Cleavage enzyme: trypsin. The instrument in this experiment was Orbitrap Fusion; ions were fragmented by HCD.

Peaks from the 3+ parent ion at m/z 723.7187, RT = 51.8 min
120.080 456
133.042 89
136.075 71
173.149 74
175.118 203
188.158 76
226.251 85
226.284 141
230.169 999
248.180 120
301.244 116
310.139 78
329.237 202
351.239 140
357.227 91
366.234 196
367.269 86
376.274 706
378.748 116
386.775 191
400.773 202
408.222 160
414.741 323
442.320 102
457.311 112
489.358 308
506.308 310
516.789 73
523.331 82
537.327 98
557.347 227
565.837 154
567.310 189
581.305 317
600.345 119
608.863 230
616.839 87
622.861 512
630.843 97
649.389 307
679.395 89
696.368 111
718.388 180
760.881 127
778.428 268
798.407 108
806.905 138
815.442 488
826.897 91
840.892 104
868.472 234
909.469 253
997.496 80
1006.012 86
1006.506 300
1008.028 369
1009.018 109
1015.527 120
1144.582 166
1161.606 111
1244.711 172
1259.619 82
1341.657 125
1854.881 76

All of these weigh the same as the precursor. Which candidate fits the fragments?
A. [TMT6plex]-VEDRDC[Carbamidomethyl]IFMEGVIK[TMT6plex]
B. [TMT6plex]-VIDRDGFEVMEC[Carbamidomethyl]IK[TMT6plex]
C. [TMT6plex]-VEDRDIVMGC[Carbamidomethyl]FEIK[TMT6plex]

B: [TMT6plex]-VIDRDGFEVMEC[Carbamidomethyl]IK[TMT6plex]. Matched b and y fragment ions: 4 for A, 19 for B and 4 for C.

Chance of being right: 99%
Matched peaks:
* 376.27 = y1
* 489.36 = y2
* 649.39 = y3
* 778.43 = y4
* 909.47 = y5
* 1341.66 = y9
* 806.91 = y11++
* 329.24 = b1
* 442.32 = b2
* 557.35 = b3
* 357.23 = b4++
* 414.74 = b5++
* 516.79 = b7++
* 1161.61 = b8
* 581.31 = b8++
* 630.84 = b9++
* 696.37 = b10++
* 760.88 = b11++
* 840.89 = b12++
* 868.47 = b6-NH3
* 1015.53 = b7-NH3
* 1144.58 = b8-NH3
* 301.24 = a1
* 120.08 = F immonium
* 133.04 = C(cam) immonium
* 230.17 = cleaved tag